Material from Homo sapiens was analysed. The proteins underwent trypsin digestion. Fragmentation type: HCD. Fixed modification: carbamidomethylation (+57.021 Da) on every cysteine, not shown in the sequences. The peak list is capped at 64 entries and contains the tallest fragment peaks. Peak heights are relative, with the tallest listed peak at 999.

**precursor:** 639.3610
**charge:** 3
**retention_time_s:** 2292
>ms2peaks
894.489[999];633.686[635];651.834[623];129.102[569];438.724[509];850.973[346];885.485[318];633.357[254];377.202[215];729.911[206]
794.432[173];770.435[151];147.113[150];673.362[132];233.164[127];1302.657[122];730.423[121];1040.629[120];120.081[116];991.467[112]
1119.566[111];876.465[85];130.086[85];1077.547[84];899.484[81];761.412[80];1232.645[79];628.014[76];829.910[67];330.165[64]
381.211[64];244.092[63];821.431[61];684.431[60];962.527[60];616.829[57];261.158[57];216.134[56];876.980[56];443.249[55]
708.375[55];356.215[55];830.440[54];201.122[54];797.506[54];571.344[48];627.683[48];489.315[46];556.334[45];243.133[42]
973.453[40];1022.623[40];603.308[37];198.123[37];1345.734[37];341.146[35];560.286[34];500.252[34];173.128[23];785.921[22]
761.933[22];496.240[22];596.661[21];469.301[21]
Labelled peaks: 129.102 y1-18, 130.086 y1-17, 147.113 y1, 173.128 int. SL-28, 198.123 b2-18, 201.122 int. SL, 216.134 b2, 243.133 int. LE, 330.165 int. SLE, 356.215 int. LEI, 377.202 y3, 381.211 y6^2+, 438.724 y7^2+, 443.249 int. SLEI, 469.301 int. LEIL, 496.240 y8^2+, 560.286 y9^2+, 571.344 b5, 596.661 y15^3+, 616.829 y10^2+, 633.357 precursor-18^3+, 633.686 precursor-17^3+, 673.362 y11^2+, 684.431 b6, 729.911 y12^2+, 761.412 y6, 761.933 b13-17^2+, 770.435 b13^2+, 785.921 y13-17^2+, 794.432 y13^2+, 797.506 b7, 850.973 y14^2+, 885.485 b15^2+, 894.489 y15^2+, 973.453 y8-18, 991.467 y8, 1022.623 b9-18, 1040.629 b9, 1119.566 y9, 1232.645 y10, 1345.734 y11
Best candidate: KSLEILLKDDRLDTEK
Posterior probability: 99%
Explained intensity: 74% | Cleavages seen: 12 of 15 | Protein: TBC1 domain family member 7 (TBC1D7, Q9P0N9) | Taxon: Homo sapiens | Observed mass: 1915.061 Da